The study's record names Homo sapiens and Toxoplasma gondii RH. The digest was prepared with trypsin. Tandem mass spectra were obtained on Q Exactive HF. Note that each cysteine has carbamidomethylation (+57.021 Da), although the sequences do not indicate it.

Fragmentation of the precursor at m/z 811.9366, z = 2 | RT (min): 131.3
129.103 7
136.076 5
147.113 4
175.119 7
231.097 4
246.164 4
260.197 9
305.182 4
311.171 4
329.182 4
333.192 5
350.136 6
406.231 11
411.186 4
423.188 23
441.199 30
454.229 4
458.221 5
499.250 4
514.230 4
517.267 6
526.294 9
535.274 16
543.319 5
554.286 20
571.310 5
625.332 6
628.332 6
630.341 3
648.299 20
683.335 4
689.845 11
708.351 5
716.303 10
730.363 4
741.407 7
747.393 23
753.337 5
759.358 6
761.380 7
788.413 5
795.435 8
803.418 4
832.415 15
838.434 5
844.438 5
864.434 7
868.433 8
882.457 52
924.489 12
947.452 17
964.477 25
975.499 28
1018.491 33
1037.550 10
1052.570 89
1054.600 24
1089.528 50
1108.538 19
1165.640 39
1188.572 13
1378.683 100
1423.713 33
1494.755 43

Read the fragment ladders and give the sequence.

Precursor neutral mass is 1621.859 Da (m/z 811.9366, charge state 2+).

The y-ion series, read from the C-terminus, with a start of 19.018 (water plus a proton):
y1 147.113: +128.095 = K
y3 305.182: +158.069 = tentatively A + S, or G + T, order unknown
y4 406.231: +101.049 = T
y5 535.274: +129.043 = E
y7 795.435: +260.161 = tentatively F + L/I, order unknown
y8 882.457: +87.022 = S
y10 1052.570: +170.113 = tentatively A + V, or G + L/I, order unknown
y11 1165.640: +113.070 = L/I
y13 1423.713: +258.073 = possibly E + E
y14 1494.755: +71.042 = A
The gap from the last y ion to the whole peptide (MH+) is 128.11, which corresponds to K

Here is the b series, read from the N-terminus and starting from a proton (1.007):
b(n) 329.182: +328.175 = an unassigned stretch
b(n) 458.221: +129.039 = E
b(n) 571.310: +113.089 = L/I
b(n) 628.332: +57.022 = G
b(n) 741.407: +113.075 = L/I
b(n) 975.499: +234.092 = tentatively A + Y, or F + S, or H + P, order unknown

b 329.182 plus y 1423.713 differs from the neutral mass plus two protons by 129.02 = E
b 975.499 plus y 795.435 differs from the neutral mass plus two protons by 147.06 = F
b 975.499 plus y 535.274 differs from the neutral mass plus two protons by 113.10 = L/I

From these steps alone: KAEELGLSFLET{158.069}K. Mass does not tell L from I, so L stands for either.

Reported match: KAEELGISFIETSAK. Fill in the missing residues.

158.069 = SA (calculated 158.069)
Total: 1621.856 Da calculated, 1621.859 Da from the precursor.

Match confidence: 0.99
Peaks accounted for:
129.103 y1-H2O+
147.113 y1+
231.097 int. ET
305.182 y3+
311.171 b3-H2O+
329.182 b3+
406.231 y4+
441.199 b4-NH3+
458.221 b4+
517.267 y5-H2O+
535.274 y5+
554.286 b5-NH3+
571.310 b5+
628.332 b6+
630.341 y6-H2O+
730.363 b14-NH3++
741.407 b7+
795.435 y7+
803.418 precursor-NH3++
864.434 y8-H2O+
882.457 y8+
975.499 b9+
1052.570 y10+
1165.640 y11+
1423.713 y13+
1494.755 y14+
Probable second peptide in the scan: MATEVAADALGEEWK/2 at m/z 810.88, with y2+ 333.192, y5+ 648.299, y6+ 761.380, y7+ 832.415, y8+ 947.452, y9+ 1018.491, y10+ 1089.528